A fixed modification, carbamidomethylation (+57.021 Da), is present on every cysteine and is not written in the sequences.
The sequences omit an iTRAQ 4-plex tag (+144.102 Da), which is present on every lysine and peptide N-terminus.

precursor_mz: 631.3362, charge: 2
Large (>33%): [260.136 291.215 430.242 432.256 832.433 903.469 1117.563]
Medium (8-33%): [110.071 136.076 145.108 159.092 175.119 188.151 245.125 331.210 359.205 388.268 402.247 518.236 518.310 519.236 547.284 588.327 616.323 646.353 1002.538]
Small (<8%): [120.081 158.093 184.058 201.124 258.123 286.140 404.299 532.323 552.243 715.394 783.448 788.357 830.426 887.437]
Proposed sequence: DVAWVDGISR - 99%
Monoisotopic mass: 1260.6584 Da | Precursor mass error: -0.5 ppm | Share of listed intensity explained: 70% | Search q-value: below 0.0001 | Protein's organism: Mus musculus | Measured neutral mass: 1260.658 Da
What each peak is: cleaved tag (145.108) | y1-NH3 (158.093) | imm(W) (159.092) | y1 (175.119) | int(IS) (201.124) | y2-NH3 (245.125) | int(AW) (258.123) | b1 (260.136) | int(DGI) (286.140) | a2 (331.210) | b2 (359.205) | a3 (402.247) | b3 (430.242) | y4 (432.256) | y5 (547.284) | a4 (588.327) | b4 (616.323) | y6 (646.353) | b5 (715.394) | y7 (832.433) | b7 (887.437) | y8 (903.469) | y9 (1002.538)

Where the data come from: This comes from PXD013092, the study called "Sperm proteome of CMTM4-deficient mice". The analysed material came from Mus musculus. Cleavage enzyme: trypsin. Measured on Q Exactive.